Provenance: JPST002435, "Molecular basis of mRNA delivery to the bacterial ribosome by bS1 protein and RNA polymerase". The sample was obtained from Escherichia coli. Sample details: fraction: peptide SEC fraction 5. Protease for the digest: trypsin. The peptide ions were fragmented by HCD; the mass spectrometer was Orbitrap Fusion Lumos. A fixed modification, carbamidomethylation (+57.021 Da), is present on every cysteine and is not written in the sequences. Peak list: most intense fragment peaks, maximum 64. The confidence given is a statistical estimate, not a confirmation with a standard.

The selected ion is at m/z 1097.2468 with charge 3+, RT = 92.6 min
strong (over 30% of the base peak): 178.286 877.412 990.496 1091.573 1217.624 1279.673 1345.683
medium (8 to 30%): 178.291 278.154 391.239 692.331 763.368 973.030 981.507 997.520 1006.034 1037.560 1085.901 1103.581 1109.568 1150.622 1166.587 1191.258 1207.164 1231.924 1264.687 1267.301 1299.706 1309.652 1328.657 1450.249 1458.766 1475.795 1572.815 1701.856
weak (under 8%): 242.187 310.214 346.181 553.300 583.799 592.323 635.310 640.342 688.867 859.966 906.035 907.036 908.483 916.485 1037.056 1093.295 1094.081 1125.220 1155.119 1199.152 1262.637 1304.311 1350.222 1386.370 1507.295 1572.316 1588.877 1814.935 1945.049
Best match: KFLYDTNVGAGLPVIENLQNLLNAGDELMK
Estimated confidence: confident
Modifications: none
Error: +3.7 ppm
Explained intensity: 72%
Bond coverage: 20 of 29
Precursor neutral mass: 3288.719 Da
Peak identities:
1279.673  b(12)
877.412  y(8)
990.496  y(9)
1091.573  parent-NH3 3+
1217.624  y(11)
1345.683  y(12)
692.331  y(6)
1006.034  y(18) 2+
1150.622  b(21) 2+
763.368  y(7)
1572.815  y(14)
973.030  b(18) 2+
1103.581  y(10)
1207.164  b(22) 2+
981.507  b(8)
1166.587  b(11)
1037.560  b(19) 2+ 13C
1299.706  b(24) 2+
1328.657  y(12)-NH3
997.520  y(18)-NH3 2+
1701.856  y(15)
278.154  y(2)
1475.795  b(14)
1458.766  y(13)
391.239  y(3)
1109.568  b(10)
1450.249  b(27) 2+
583.799  b(11) 2+
1094.081  b(20) 2+
553.300  internal-PVIEN
635.310  y(5)
1814.935  y(16)
310.214  internal-LPV
1588.877  b(15)
688.867  b(13) 2+
1037.056  b(19) 2+
640.342  b(12) 2+
1262.637  b(12)-NH3
1945.049  b(18)
916.485  b(17) 2+
1155.119  y(22) 2+
1572.316  b(29) 2+